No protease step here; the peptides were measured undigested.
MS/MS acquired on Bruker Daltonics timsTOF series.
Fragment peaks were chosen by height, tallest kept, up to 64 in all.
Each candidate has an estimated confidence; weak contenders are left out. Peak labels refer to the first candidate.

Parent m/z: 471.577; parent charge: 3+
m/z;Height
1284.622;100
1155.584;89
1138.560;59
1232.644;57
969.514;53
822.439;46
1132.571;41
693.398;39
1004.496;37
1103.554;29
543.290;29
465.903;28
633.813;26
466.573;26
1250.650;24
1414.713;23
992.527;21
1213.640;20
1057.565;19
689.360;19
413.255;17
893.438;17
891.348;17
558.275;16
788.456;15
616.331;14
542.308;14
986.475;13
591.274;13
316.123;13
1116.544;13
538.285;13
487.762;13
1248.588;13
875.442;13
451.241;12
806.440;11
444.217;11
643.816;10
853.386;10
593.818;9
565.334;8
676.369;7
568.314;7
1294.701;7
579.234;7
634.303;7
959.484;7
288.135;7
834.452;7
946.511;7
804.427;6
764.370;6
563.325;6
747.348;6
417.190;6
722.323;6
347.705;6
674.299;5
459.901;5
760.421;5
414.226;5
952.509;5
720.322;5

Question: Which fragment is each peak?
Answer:
ion	m/z
y9	1284.622
y8	1155.584
y8-NH3	1138.560
y7	969.514
y6	822.439
b8	1132.571
y5	693.398
b7	1004.496
parent-NH3+++	465.903
y9-H2O++	633.813
b9-H2O	1213.640
internal-QRK	413.255
b8-NH3++	558.275
b9++	616.331
b7-H2O	986.475
b4	591.274
internal-EW	316.123
b3	444.217
y4	565.334
y5-NH3	676.369
y9-NH3++	634.303
internal-EW-CO	288.135
y6-H2O	804.427
y7-NH3	952.509
b5	720.322

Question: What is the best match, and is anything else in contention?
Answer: KEWFEQRKVY
Match probability: 99%
Also possible: none close